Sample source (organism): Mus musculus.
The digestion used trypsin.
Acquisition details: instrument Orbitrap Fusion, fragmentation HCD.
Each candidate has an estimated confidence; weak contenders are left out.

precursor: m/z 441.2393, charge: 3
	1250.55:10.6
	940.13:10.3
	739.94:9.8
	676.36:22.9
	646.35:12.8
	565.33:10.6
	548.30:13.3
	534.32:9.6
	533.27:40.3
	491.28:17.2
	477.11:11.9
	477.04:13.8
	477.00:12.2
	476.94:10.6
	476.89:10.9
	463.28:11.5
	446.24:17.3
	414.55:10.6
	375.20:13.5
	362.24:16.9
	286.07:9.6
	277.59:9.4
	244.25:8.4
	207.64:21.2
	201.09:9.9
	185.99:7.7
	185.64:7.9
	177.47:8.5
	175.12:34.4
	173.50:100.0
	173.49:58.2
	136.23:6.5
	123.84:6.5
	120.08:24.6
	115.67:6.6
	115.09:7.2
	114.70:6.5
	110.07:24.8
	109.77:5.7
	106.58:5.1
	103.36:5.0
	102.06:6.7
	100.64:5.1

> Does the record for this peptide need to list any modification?
Yes, it carries a TMTpro tag on the N-terminus.

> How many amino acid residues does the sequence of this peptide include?
10 residues long.

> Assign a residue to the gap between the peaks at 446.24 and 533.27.
The interval measures 87.03 and matches serine (S), residue mass 87.03.

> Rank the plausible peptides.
{"(tmtpro)-GEGQLSAAER": 0.99}

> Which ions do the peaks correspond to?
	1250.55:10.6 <?>
	940.13:10.3 <?>
	739.94:9.8 <?>
	676.36:22.9 <b4+>
	646.35:12.8 <y6+>
	565.33:10.6 <?>
	548.30:13.3 <b3+>
	534.32:9.6 <?>
	533.27:40.3 <y5+>
	491.28:17.2 <b2+>
	477.11:11.9 <?>
	477.04:13.8 <?>
	477.00:12.2 <?>
	476.94:10.6 <?>
	476.89:10.9 <?>
	463.28:11.5 <a2+>
	446.24:17.3 <y4+>
	414.55:10.6 <?>
	375.20:13.5 <y3+>
	362.24:16.9 <b1+>
	286.07:9.6 <?>
	277.59:9.4 <?>
	244.25:8.4 <?>
	207.64:21.2 <?>
	201.09:9.9 <?>
	185.99:7.7 <?>
	185.64:7.9 <?>
	177.47:8.5 <?>
	175.12:34.4 <y1+>
	173.50:100.0 <?>
	173.49:58.2 <?>
	136.23:6.5 <?>
	123.84:6.5 <?>
	120.08:24.6 <?>
	115.67:6.6 <?>
	115.09:7.2 <?>
	114.70:6.5 <?>
	110.07:24.8 <?>
	109.77:5.7 <?>
	106.58:5.1 <?>
	103.36:5.0 <?>
	102.06:6.7 <immonium E>
	100.64:5.1 <?>

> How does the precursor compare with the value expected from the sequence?
theoretical_mz=441.2392; error=+0.2 ppm.

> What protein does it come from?
Elongation factor 2 (Eef2, P58252), residues 240 to 249.